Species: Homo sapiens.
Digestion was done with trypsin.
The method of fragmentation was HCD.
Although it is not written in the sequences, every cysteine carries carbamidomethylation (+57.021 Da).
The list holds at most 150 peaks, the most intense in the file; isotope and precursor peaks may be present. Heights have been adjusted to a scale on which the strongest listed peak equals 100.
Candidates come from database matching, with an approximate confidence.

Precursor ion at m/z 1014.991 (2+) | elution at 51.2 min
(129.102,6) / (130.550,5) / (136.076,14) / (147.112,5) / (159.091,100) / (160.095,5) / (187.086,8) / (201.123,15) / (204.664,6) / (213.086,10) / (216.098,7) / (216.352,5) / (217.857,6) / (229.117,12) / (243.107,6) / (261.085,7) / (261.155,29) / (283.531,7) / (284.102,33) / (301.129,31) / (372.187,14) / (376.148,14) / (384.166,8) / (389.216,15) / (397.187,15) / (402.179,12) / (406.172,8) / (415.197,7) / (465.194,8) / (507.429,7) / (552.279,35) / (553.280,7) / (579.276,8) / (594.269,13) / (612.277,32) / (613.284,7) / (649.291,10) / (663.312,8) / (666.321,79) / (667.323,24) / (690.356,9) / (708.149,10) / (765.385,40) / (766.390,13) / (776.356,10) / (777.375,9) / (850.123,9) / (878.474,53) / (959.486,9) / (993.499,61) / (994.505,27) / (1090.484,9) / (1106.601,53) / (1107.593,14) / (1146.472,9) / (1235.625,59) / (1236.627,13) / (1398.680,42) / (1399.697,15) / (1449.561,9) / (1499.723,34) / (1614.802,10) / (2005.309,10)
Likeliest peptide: EVWNTYELDLVNYQNK picked at isotope +1 - fairly confident
Matched intensity: 76%
Source protein: Cytoplasmic dynein 1 heavy chain 1 (DYNC1H1, Q14204)
Protein positions: 1468-1483
Species: Homo sapiens
Matched peaks: [(129.10, "y1-H2O"), (136.08, "imm(Y)"), (147.11, "y1"), (159.09, "imm(W)"), (160.10, "imm(W) 13C"), (201.12, "a2"), (216.10, "int NT"), (229.12, "b2"), (243.11, "int QN"), (261.16, "y2"), (301.13, "int WN"), (372.19, "y3-NH3"), (384.17, "int WNT-H2O"), (389.22, "y3"), (397.19, "b3-H2O"), (402.18, "int WNT"), (406.17, "int NYQ"), (415.20, "b3"), (552.28, "y4"), (553.28, "y4 13C"), (612.28, "b5-H2O"), (613.28, "b5-H2O 13C"), (649.29, "y5-NH3"), (666.32, "y5"), (667.32, "y5 13C"), (765.39, "y6"), (766.39, "y6 13C"), (878.47, "y7"), (993.50, "y8"), (994.51, "y8 13C"), (1106.60, "y9"), (1235.63, "y10"), (1236.63, "y10 13C"), (1398.68, "y11"), (1499.72, "y12")]